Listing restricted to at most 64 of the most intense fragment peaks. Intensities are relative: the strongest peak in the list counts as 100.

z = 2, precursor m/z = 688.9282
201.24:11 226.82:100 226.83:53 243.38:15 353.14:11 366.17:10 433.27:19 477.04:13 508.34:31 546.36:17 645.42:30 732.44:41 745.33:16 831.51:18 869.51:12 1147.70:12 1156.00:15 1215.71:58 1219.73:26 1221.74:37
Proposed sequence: [TMTpro]-QLVSHGK[TMTpro]
Reliability: 0.95
Precursor error: -1.0 ppm | Bonds covered: 4 of 6 | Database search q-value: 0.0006 | From protein: Small ribosomal subunit protein uS4B (rpsD2, Q6MIP0) | Measured neutral mass: 1375.842 Da | Residues the ladder does not order: S4-H5, G6-K7
Peak annotations: 732.44 (y4), 508.34 (y2), 645.42 (b3), 433.27 (b1), 831.51 (y5), 546.36 (b2), 869.51 (b5)

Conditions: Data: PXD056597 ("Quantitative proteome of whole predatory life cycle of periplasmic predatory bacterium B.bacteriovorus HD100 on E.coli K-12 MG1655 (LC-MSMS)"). The sample analysed here came from Bdellovibrio bacteriovorus HD100. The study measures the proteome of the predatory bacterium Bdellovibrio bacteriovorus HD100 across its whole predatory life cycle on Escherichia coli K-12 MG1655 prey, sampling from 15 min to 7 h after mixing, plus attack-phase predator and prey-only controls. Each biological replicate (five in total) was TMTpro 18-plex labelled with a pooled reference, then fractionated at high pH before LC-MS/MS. The digestion used trypsin. Which instrument? Orbitrap Fusion Lumos.